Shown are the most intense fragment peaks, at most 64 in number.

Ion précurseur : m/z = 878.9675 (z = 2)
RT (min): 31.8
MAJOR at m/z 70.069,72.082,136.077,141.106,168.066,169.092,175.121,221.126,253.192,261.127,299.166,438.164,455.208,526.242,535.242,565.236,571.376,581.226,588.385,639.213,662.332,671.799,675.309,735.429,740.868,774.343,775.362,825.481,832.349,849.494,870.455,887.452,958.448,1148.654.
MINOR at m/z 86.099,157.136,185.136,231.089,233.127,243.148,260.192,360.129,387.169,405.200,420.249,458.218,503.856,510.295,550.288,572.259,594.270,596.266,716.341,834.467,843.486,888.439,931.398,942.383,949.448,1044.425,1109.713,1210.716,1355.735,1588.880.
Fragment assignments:
- 260.192: y2 +IK
- 588.385: y5 +LTN
- 735.429: y6 +F
- 849.494: y7 +N
- 1210.716: y10 +TFI
- 1588.880: y13 +YSQ
- 843.486: y14^2+ +P
- 169.092: b2 +AP
- 834.467: y14-18^2+
- 141.106: a2
- 870.455: precursor-17^2+
- 70.069: immonium P
- 86.099: immonium L/I
- 136.077: immonium Y
Rank 1: APYSQTFINFLTNIK, probability 90%
Mods: none; Elemental formula: C83H125N19O23; Monoisotopic mass: 1755.9196 Da; Backbone bonds with an ion: 7 of 14; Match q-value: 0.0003; From protein: Dynein heavy chain 8, axonemal (LOC724806, A0A7M7MUP1); Position in protein: 288-302; Neutral mass: 1755.920 Da; Stretches of unproven order: Y3-Q5, T6-I8, L11-N13, I14-K15

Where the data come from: Organism of origin: Apis mellifera. Peptides were generated by digestion with trypsin.